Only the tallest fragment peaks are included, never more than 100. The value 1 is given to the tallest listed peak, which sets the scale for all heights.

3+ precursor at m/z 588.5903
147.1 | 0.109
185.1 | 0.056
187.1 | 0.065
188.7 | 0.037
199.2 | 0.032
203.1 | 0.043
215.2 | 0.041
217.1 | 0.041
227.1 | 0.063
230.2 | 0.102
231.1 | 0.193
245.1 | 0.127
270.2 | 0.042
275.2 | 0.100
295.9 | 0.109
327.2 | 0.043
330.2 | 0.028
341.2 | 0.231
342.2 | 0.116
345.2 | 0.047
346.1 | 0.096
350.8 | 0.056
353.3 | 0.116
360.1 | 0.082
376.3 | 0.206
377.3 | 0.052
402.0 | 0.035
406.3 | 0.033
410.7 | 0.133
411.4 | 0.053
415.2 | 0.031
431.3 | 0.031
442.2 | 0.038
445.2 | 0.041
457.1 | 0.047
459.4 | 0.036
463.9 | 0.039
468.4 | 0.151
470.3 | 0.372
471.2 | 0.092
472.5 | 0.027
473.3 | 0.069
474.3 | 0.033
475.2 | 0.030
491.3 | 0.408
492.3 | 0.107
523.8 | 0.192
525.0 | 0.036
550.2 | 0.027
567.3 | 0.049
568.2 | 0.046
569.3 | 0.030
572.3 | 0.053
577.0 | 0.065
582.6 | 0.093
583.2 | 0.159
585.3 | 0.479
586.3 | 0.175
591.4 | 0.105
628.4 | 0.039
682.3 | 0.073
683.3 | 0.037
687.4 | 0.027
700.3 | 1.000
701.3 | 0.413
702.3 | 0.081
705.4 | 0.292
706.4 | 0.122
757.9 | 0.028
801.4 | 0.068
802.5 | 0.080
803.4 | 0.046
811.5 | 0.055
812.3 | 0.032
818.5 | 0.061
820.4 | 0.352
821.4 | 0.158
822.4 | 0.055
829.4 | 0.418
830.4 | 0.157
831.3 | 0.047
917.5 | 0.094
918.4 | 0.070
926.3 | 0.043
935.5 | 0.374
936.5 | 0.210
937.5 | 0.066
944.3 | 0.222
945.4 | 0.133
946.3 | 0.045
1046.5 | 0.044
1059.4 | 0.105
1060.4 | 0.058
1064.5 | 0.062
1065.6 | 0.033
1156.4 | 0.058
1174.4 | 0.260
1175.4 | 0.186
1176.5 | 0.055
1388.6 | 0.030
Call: (ac)-RAAEDDEDDDVDTKK, more likely than not, 80%
Peaks accounted for: y1 = 147.1 | y3 2+ = 188.7 | b1 = 199.2 | b2 = 270.2 | y2 = 275.2 | y5 2+ = 295.9 | b3 = 341.2 | b6 2+ = 350.8 | y6 2+ = 353.3 | y3 = 376.3 | y3 isotope = 377.3 | y7 2+ = 410.7 | b7 2+ = 415.2 | a4 = 442.2 | y8 2+ = 468.4 | b4 = 470.3 | b4 isotope = 471.2 | y4 = 491.3 | y4 isotope = 492.3 | y9-H2O 2+ = 523.8 | b5-H2O = 567.3 | y5-H2O = 572.3 | precursor-H2O 3+ = 582.6 | b5 = 585.3 | b5 isotope = 586.3 | b6-H2O = 682.3 | y6-H2O = 687.4 | b6 = 700.3 | b6 isotope = 701.3 | y6 = 705.4 | y6 isotope = 706.4 | y7-H2O = 802.5 | y7 = 820.4 | y7 isotope = 821.4 | b7 = 829.4 | b7 isotope = 830.4 | b8-H2O = 926.3 | y8 = 935.5 | y8 isotope = 936.5 | b8 = 944.3 | b8 isotope = 945.4 | y9-H2O = 1046.5 | b9 = 1059.4 | b9 isotope = 1060.4 | y9 = 1064.5 | y9 isotope = 1065.6 | b10-H2O = 1156.4 | b10 = 1174.4 | b10 isotope = 1175.4 | b12 = 1388.6

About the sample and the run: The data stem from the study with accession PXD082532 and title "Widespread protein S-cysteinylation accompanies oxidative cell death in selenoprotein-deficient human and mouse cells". The study's record names Homo sapiens and Mus musculus. Sample details: extract: in-gel tryptic digest. Digested with trypsin. Instrument: Orbitrap Fusion Lumos, HCD. Fragment m/z values are accurate only to about 0.5.